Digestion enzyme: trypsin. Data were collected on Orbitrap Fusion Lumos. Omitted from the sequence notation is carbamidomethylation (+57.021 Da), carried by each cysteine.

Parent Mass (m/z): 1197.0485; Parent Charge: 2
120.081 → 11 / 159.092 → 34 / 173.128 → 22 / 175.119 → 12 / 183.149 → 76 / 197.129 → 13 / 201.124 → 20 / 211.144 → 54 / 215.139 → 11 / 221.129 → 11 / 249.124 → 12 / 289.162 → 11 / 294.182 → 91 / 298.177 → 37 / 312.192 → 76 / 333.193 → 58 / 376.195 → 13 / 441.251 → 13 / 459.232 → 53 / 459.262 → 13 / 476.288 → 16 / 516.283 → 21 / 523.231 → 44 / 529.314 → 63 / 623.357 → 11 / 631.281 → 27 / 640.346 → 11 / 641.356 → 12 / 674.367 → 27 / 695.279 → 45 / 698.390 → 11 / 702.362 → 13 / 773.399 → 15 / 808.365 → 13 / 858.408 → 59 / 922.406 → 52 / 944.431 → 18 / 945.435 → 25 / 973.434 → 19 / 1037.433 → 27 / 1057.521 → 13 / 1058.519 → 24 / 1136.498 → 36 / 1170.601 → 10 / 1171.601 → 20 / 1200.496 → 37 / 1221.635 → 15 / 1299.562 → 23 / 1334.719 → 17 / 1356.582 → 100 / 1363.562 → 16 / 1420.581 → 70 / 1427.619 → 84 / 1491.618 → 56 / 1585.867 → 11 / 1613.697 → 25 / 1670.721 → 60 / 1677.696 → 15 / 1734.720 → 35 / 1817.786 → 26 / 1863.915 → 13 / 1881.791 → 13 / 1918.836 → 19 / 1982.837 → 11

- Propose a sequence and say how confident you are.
  SLPITFGWAGYYDNIGDM(ox)SNR 99%

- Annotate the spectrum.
  120.08 is imm(F), 159.09 is imm(W), 173.13 is a2, 175.12 is y1, 201.12 is b2, 289.16 is y2, 294.18 is int PIT-H2O, 298.18 is b3, 312.19 is int PIT, 376.20 is y3, 459.23 is y4-CH4SO, 459.26 is int PITF, 516.28 is int PITFG, 523.23 is y4, 631.28 is y6-CH4SO, 695.28 is y6, 698.39 is b7-H2O, 702.36 is int PITFGW, 808.37 is y7, 858.41 is y8-CH4SO, 922.41 is y8, 973.43 is y9-CH4SO, 1037.43 is y9, 1136.50 is y10-CH4SO, 1200.50 is y10, 1299.56 is y11-CH4SO, 1356.58 is y12-CH4SO, 1363.56 is y11, 1420.58 is y12, 1427.62 is y13-CH4SO, 1491.62 is y13, 1613.70 is y14-CH4SO, 1670.72 is y15-CH4SO, 1677.70 is y14, 1734.72 is y15, 1817.79 is y16-CH4SO, 1881.79 is y16, 1918.84 is y17-CH4SO, 1982.84 is y17